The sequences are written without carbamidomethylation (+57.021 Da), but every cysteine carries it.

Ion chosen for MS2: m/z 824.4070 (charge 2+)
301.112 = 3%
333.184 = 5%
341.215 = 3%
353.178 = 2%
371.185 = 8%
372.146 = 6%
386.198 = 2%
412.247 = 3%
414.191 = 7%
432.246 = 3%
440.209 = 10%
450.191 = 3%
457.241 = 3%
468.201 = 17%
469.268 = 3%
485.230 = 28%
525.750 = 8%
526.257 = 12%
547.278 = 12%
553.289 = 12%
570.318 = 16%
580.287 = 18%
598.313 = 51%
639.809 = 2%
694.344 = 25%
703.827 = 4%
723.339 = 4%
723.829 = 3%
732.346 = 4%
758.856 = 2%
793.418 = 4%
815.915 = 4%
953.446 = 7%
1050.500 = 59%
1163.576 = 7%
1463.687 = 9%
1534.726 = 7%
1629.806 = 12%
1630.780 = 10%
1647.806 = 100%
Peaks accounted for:
| m/z | ion |
|---|---|
| 333.184 | y3 |
| 432.246 | y4 |
| 547.278 | y5 |
| 694.344 | y6 |
| 793.418 | y7 |
| 953.446 | y8 |
| 1050.500 | y9 |
| 525.750 | y9++ |
| 1163.576 | y10 |
| 703.827 | y12++ |
| 1463.687 | y13 |
| 732.346 | y13++ |
| 1534.726 | y14 |
| 371.185 | b4 |
| 485.230 | b5 |
| 598.313 | b6 |
| 723.339 | y13-H2O++ |
| 723.829 | y13-NH3++ |
| 758.856 | y14-H2O++ |
| 353.178 | b4-H2O |
| 468.201 | b5-NH3 |
| 570.318 | a6 |
| 1647.806 | precursor |
| 301.112 | int GEN |
| 372.146 | int AGEN |
| 414.191 | int GENL |
Top candidate: IAGENLPCVFDVSAR
How sure: 99%
Runners-up: n/a
Molecular formula: C71H114N20O23S
Monoisotopic mass: 1646.8086 Da
Mass error: -5.6 ppm
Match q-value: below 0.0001
Neutral mass: 1646.799 Da
Residues the ladder does not order: S13-R15

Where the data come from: The proteins were cleaved with trypsin.